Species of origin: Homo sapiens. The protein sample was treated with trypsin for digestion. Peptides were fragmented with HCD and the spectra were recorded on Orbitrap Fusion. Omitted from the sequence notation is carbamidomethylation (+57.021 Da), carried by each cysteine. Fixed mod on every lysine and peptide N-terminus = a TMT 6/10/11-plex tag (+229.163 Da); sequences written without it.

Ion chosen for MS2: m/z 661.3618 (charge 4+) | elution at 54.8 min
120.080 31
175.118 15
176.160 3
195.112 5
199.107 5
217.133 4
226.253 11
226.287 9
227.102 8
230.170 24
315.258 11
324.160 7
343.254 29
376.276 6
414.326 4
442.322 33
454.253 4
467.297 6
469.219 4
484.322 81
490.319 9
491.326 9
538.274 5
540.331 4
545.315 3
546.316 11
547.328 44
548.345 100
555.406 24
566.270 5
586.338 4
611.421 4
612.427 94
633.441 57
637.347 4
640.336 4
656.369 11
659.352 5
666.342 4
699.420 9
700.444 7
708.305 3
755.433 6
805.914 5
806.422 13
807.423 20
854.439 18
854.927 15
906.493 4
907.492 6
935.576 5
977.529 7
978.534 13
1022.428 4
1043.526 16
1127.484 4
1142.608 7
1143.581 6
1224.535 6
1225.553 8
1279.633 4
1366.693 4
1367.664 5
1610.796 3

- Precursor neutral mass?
  Taking the proton mass 1.00728 off the m/z and then multiplying by 4 gives 2641.418 Da.

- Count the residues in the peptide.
  Number of residues: 22.

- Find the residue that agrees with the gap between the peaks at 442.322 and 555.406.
  Subtraction gives 113.084, which matches the residue mass of leucine or isoleucine (L/I) (113.084).

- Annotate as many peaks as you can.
  y1 +R 175.118, y4 +PVL 484.322, y6 +GD 656.369, y7 +V 755.433, y9 +CQ 1043.526, y10 +V 1142.608, y11 +H 1279.633, y11^2 640.336, y12 +S 1366.693, y14 +PF 1610.796, y14^2 805.914, y15^2 +P 854.439, b1 +L 343.254, b2 +V 442.322, b3 +L 555.406, b4 +G 612.427, b7 +PPE 935.576, y4-17 467.297, a1 315.258, a2 414.326, int(PP) 195.112, int(PE-28) 199.107, int(PE) 227.102, int(PFSH) 469.219, int(PPFSH) 566.270, F immonium 120.080, whole tag 230.170

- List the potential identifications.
  LVLGPPEPPFSHVCQVGDPVLR
Confidence: almost certain, 99%

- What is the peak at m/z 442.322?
  You are looking at b2 at m/z 442.322, which corresponds to the first 2 residues (LV), charge 1+.

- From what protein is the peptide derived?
  Peptide deformylase, mitochondrial (PDF, Q9HBH1), residues 55 to 76.

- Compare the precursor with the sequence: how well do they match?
  The theoretical m/z is 661.3636, which gives an error of -2.7 ppm.